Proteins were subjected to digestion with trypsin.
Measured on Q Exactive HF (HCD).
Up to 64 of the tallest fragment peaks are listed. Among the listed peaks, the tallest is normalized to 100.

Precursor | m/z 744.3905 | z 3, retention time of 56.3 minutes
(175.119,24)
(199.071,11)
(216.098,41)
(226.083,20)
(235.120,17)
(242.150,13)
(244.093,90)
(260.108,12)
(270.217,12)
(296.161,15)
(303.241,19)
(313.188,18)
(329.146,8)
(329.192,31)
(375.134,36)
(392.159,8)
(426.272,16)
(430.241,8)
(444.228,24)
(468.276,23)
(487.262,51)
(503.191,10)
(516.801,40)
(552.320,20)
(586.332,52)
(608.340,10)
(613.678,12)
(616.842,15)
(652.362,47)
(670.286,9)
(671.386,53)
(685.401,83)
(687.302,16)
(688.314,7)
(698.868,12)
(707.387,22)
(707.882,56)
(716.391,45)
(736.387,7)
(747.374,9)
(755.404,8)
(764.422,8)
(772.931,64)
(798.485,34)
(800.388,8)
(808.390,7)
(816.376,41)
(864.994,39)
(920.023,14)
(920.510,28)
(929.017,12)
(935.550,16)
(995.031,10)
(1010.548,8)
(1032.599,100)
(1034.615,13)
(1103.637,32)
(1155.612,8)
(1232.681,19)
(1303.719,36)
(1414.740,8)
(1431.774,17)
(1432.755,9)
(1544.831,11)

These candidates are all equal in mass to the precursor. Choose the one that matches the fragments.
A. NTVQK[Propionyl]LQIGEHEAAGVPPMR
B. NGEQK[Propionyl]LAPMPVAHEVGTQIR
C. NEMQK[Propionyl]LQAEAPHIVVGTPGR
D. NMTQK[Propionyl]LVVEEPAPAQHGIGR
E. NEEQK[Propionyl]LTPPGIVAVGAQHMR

Option: C; peptide: NEMQK[Propionyl]LQAEAPHIVVGTPGR. b and y ions matched in the spectrum: 2 for A, 2 for B, 25 for C, 3 for D and 2 for E.

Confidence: 90%
Annotated peaks: {"175.119": "y1", "216.098": "a2", "226.083": "b2-18", "235.120": "internal PH", "242.150": "internal LQ", "244.093": "b2", "260.108": "internal MQ", "313.188": "internal QK[Propionyl]", "329.146": "internal QAE", "329.192": "y3", "375.134": "b3", "426.272": "internal QK[Propionyl]L", "430.241": "y4", "444.228": "internal MQK[Propionyl]", "468.276": "y9^2", "487.262": "y5", "503.191": "b4", "516.801": "y10^2", "552.320": "y11^2", "586.332": "y6", "616.842": "y12^2", "652.362": "y13^2", "670.286": "b5-17", "685.401": "y7", "707.387": "y14-18^2", "707.882": "y14-17^2", "716.391": "y14^2", "764.422": "y15-17^2", "772.931": "y15^2", "798.485": "y8", "864.994": "y16^2", "920.023": "y17-18^2", "920.510": "y17-17^2", "929.017": "y17^2", "935.550": "y9", "1032.599": "y10", "1103.637": "y11", "1232.681": "y12", "1303.719": "y13", "1414.740": "y14-17", "1431.774": "y14"}